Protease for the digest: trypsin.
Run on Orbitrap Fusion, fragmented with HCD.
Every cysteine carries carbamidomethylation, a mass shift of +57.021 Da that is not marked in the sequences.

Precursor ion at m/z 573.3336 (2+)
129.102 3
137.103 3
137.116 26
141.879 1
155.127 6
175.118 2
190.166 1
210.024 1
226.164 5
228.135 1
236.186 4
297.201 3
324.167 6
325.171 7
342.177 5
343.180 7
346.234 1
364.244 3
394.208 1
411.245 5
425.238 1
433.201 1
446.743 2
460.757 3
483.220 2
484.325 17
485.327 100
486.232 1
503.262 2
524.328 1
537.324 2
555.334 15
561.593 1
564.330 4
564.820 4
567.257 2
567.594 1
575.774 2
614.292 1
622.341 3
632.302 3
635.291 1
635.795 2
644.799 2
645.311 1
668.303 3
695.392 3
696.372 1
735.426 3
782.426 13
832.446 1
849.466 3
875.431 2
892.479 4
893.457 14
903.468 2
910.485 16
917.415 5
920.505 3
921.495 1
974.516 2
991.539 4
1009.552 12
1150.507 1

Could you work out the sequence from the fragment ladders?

Precursor m/z = 573.3336, charge = 2+, neutral mass = 1144.653 Da.

y ions read from the C-terminal end; the starting point is water plus a proton (19.018):
y1 155.127: +136.109 = K(+8.01)
y2 226.164: +71.037 = A
y3 297.201: +71.037 = A
y4 411.245: +114.044 = N
y5 524.328: +113.083 = L/I
y7 695.392: +171.064 = possibly G + N
y8 782.426: +87.034 = S
y9 910.485: +128.059 = Q
y10 1009.552: +99.067 = V
From the final y ion to the full peptide (MH+): 136.11 = K(+8.01)

b ladder, starting at 1.007 for a proton, read from the N-terminus:
b 236.186: +235.179 = a gap, not read here
b 364.244: +128.058 = Q
b 622.341: +258.097 = a mass that would fit E + E
b 735.426: +113.085 = L/I
b 849.466: +114.040 = N
b 920.505: +71.039 = A
b 991.539: +71.034 = A
Spacing between the final b ion and MH+ minus water: 136.11 = K(+8.01)

The steps fix K(+8.01)VQS[171.064]LNAAK(+8.01), where a mass stands for residues that they leave open. Mass does not tell L from I, so L stands for either.

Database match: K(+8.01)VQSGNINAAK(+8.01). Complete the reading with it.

171.064 Da is GN, whose residues add up to 171.064.
Calculated mass 1144.654 Da; observed 1144.653 Da.

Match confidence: 0.99
Fragment matches:
ion	m/z
y1-H2O+	137.116
y1+	155.127
y2+	226.164
b2+	236.186
y3+	297.201
int(NIN)	342.177
b3-H2O+	346.234
b3+	364.244
y4+	411.245
b8++	425.238
y9-H2O++	446.743
b9++	460.757
y5+	524.328
precursor-H2O++	564.330
precursor-NH3++	564.820
b6+	622.341
y7+	695.392
b7+	735.426
y8+	782.426
b8-NH3+	832.446
b8+	849.466
y9-H2O+	892.479
y9-NH3+	893.457
y9+	910.485
b9+	920.505
b10-NH3+	974.516
b10+	991.539
y10+	1009.552